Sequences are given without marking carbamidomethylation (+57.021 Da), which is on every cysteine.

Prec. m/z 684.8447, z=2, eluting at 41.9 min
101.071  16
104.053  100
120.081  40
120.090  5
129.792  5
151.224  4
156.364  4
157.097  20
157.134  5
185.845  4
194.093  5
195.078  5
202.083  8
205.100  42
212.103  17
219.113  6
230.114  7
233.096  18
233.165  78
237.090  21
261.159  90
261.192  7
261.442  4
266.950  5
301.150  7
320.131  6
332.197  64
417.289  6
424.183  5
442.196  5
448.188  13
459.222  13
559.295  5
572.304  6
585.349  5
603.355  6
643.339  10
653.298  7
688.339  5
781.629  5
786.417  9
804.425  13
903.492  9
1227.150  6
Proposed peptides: {"LFALGTSNVQTMS": 0.99}
Mods: none
Calculated monoisotopic mass: 1367.6755 Da
Precursor mass error: -0.5 ppm
Matched intensity: 79%
Termini: one end was not made by the enzyme
Residues whose order the peaks leave open: L1-F2, L4-T6, S7-N8, Q10-T11, M12-S13
Assignments:
101.071 immonium Q
104.053 immonium M
120.081 immonium F
202.083 int SN
205.100 int TM-CO
212.103 int QT-H2O
219.113 int FA
230.114 int QT
233.096 int TM
233.165 a(2)
237.090 y(2)
261.159 b(2)
301.150 int SNV
320.131 y(3)-H2O
332.197 b(3)
448.188 y(4)-H2O
603.355 b(6)
786.417 b(8)-H2O
804.425 b(8)
903.492 b(9)

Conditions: Species listed for the study: Vibrio anguillarum and Elsinorevirus NO16. The sample was digested using trypsin. Acquisition details: instrument Orbitrap Exploris 240, fragmentation HCD.